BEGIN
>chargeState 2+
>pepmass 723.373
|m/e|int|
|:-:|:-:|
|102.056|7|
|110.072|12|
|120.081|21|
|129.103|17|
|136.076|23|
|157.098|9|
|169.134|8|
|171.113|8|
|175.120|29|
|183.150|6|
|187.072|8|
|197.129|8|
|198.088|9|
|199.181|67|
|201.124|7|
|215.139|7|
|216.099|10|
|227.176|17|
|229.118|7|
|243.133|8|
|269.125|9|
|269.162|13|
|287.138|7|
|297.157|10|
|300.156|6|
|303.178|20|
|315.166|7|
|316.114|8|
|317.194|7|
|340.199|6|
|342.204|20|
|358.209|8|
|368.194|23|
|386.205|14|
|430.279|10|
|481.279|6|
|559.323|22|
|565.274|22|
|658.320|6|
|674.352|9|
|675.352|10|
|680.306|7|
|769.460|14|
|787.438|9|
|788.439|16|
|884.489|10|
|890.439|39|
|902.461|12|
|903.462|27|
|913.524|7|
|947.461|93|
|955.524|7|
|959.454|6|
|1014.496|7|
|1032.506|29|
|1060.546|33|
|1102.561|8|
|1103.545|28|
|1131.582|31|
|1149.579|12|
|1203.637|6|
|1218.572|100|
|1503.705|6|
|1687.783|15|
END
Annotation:
120.08: imm F
175.12: y1
198.09: b3-H2O
216.10: b3
297.16: b4-H2O
303.18: y3
315.17: b4
358.21: a5
368.19: b5-H2O
386.21: b5
481.28: b6-H2O
565.27: y5
680.31: y6
890.44: y8
947.46: y9
1060.55: y10
1131.58: y11
Candidate: GGTVAIGPLDFDAGR
Confidence: confident
Mods: none
Chemical formula: C63H100N18O21
Theoretical neutral mass: 1444.7310 Da
Intensity explained: 36%
Backbone bonds with an ion: 9 of 14
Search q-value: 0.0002
Protein match: 27 kDa antigen Cfp30B (SRIMR7_36310, A0ABY3ZE21)
Protein positions: 94-108
Measured neutral mass: 1444.731 Da
Order not shown by the fragments: G1-T3, P8-L9, F11-D12, A13-G14

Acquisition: Taxonomy: Streptomyces rimosus subsp. rimosus. Proteins were subjected to digestion with trypsin. Recorded on Q Exactive HF. These are deconvoluted peaks, so an ion of higher charge, the precursor included, can appear at its 1+ m/z.